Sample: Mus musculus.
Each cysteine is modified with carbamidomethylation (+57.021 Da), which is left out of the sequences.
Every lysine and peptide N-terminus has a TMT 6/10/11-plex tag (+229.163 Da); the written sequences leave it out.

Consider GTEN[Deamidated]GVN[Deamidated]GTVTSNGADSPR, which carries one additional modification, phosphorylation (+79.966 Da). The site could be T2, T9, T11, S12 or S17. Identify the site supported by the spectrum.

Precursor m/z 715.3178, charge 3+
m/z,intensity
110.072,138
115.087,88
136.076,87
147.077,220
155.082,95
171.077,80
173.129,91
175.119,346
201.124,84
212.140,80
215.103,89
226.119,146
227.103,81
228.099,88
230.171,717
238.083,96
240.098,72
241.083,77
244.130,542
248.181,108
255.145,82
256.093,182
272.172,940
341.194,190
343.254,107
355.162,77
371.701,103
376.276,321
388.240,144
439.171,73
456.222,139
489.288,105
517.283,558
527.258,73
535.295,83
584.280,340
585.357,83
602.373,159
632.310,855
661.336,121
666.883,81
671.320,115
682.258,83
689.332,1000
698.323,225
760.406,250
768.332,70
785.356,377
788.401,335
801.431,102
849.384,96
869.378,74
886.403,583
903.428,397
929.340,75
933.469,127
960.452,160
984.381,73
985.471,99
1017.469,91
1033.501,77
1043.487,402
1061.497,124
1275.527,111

Localization to S17 is in line with y3+ at 439.171 and y6+ at 682.258; localization to S12 is not. There is a fit between y3+ at 439.171 and y6+ at 682.258 and S17, and none between y3+ at 439.171 and y6+ at 682.258 and T11. Looking at y6+ at 682.258, y9+ at 984.381 and b9+ at 1061.497, the match is with S17, not with T9. The peptide is GTEN[Deamidated]GVN[Deamidated]GTVTSNGADS[Phospho]PR, with the modification on S17.

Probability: 0.99
Fragment matches: 175.12 is y1+; 272.17 is y2+; 439.17 is y3+; 682.26 is y6+; 984.38 is y9+; 388.24 is b2+; 517.28 is b3+; 632.31 is b4+; 689.33 is b5+; 788.40 is b6+; 903.43 is b7+; 960.45 is b8+; 1061.50 is b9+; 255.15 is y2-NH3+; 341.19 is y3-H3PO4+; 456.22 is y4-H3PO4+; 527.26 is y5-H3PO4+; 584.28 is y6-H3PO4+; 698.32 is y7-H3PO4+; 785.36 is y8-H3PO4+; 985.47 is y10-H3PO4+; 671.32 is b5-H2O+; 886.40 is b7-NH3+; 1043.49 is b9-H2O+; 489.29 is a3+; 661.34 is a5+; 760.41 is a6+; 1033.50 is a9+; 173.13 is TV-CO internal; 201.12 is TV internal; 215.10 is VN[Deamidated] internal; 230.17 is cleaved tag